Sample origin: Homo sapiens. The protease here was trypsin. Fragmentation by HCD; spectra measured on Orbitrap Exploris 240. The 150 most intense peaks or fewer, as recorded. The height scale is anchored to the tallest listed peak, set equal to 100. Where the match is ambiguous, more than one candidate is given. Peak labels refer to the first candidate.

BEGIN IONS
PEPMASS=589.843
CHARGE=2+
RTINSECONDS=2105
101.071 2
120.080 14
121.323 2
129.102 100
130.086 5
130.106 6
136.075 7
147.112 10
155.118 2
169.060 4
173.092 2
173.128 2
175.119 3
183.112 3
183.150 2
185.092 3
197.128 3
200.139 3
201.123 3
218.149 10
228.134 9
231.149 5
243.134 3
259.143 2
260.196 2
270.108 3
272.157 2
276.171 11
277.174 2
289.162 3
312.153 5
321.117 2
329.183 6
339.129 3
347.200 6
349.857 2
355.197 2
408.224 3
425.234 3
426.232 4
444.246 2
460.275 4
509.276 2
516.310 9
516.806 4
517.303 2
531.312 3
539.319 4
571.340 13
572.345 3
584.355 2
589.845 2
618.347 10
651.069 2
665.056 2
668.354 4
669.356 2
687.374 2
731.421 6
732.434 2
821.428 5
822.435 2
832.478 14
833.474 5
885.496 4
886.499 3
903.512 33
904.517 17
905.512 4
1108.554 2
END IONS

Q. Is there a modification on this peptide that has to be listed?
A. The answer is no.

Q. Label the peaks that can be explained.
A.
147.11	y1 +K
218.15	y2 +A
460.28	y4 +LE
531.31	y5 +A
618.35	y6 +S
731.42	y7 +I
903.51	y9 +AT
516.31	y10^2+ +K
276.17	b2 +FK
832.48	b8
129.10	y1-18
130.09	y1-17
200.14	y2-18
201.12	y2-17
329.18	y3-18
408.22	y8-17^2+
885.50	y9-18
259.14	b2-17
589.85	p^2+
272.16	internal ISA
120.08	F immonium
130.11	y1-18 isotope
277.17	b2 isotope
886.50	y9-18 isotope
904.52	y9 isotope

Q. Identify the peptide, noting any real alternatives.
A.
- FKATISALEAK | almost certain

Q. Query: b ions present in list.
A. b2 and b8.

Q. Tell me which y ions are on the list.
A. y1, y2, y4, y5, y6, y7, y9 and y10.